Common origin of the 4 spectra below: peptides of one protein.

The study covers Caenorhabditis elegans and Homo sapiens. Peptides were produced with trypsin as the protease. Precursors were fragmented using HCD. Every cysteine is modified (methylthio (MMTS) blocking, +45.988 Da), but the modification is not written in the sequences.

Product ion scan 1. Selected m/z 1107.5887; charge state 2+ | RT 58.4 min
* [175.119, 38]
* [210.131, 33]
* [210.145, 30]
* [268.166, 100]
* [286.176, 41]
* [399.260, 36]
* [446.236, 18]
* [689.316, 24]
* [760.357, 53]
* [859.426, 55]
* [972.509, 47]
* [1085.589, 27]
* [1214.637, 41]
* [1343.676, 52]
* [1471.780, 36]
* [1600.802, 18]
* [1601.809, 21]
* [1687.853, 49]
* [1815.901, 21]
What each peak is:
- 175.119: y1 +R
- 446.236: y4 +AAE
- 689.316: y6 +NE
- 760.357: y7 +A
- 859.426: y8 +V
- 972.509: y9 +L
- 1085.589: y10 +L
- 1214.637: y11 +E
- 1343.676: y12 +E
- 1471.780: y13 +K
- 1600.802: y14 +E
- 1687.853: y15 +S
- 1815.901: y16 +Q
- 286.176: b3 +ATL
- 399.260: b4 +L
- 268.166: b3-18
- 1601.809: y14 13C
ID: ATLLQSEKEELLVANEAAER
Confidence: near certain

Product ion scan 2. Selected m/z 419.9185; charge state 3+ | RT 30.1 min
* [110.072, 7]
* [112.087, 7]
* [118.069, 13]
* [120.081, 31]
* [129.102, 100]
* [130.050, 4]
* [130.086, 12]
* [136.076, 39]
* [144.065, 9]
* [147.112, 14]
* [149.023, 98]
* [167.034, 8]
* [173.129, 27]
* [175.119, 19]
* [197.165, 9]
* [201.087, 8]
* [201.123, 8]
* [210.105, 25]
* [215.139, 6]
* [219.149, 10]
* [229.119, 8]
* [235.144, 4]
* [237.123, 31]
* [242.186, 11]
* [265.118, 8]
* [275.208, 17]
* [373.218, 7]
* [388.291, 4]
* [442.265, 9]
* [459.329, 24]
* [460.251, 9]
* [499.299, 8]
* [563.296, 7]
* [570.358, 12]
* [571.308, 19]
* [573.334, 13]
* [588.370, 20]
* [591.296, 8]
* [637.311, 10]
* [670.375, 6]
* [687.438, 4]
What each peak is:
- 147.112: y1 +K
- 275.208: y2 +K
- 388.291: y3 +L
- 459.329: y4 +A
- 588.370: y5 +E
- 687.438: y6 +V
- 242.186: b2 +KI
- 442.265: b4 +EA
- 571.308: b5 +E
- 670.375: b6 +V
- 129.102: y1-18
- 130.086: y1-17
- 570.358: y5-18
ID: KIEAEVEALKK
Confidence: near certain

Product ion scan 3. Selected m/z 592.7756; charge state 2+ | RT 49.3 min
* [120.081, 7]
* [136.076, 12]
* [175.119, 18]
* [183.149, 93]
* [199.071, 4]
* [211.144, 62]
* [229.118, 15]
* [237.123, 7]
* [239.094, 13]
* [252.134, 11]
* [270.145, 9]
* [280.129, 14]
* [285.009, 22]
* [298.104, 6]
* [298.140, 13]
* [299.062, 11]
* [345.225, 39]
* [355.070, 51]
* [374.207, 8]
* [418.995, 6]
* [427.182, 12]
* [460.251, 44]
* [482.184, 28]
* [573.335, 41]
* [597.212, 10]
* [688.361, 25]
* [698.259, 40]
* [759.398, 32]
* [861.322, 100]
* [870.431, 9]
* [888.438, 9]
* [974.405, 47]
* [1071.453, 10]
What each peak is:
- 175.119: y1 +R
- 482.184: y4 +SCA
- 597.212: y5 +D
- 698.259: y6 +T
- 861.322: y7 +Y
- 974.405: y8 +I
- 1071.453: y9 +P
- 211.144: b2 +LP
- 183.149: a2
- 374.207: internal PIY
- 136.076: imm. Y
ID: LPIYTDSCAR
Confidence: near certain

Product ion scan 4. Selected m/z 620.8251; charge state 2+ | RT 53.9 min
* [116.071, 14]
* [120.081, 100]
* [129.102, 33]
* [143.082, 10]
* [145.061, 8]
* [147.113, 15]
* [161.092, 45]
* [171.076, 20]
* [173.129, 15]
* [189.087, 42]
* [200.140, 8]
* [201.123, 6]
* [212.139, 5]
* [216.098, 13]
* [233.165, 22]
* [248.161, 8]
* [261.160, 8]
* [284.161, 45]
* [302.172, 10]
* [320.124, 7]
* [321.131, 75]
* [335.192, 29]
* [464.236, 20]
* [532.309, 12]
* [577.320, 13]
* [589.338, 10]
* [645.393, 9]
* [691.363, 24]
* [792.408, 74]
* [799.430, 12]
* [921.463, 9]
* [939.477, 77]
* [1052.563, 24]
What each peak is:
- 147.113: y1 +K
- 248.161: y2 +T
- 335.192: y3 +S
- 464.236: y4 +E
- 577.320: y5 +L
- 691.363: y6 +N
- 792.408: y7 +T
- 939.477: y8 +F
- 1052.563: y9 +L
- 189.087: b2 +TS
- 302.172: b3 +L
- 129.102: y1-18
- 921.463: y8-18
- 171.076: b2-18
- 284.161: b3-18
- 161.092: a2
- 173.129: internal SL-28
- 201.123: internal SL
- 216.098: internal TN
- 233.165: internal LF-28
- 261.160: internal LF
- 120.081: imm. F
ID: TSLFTNLESTK
Confidence: near certain

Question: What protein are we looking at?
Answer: Myosin-4 (unc-54, P02566, Caenorhabditis elegans).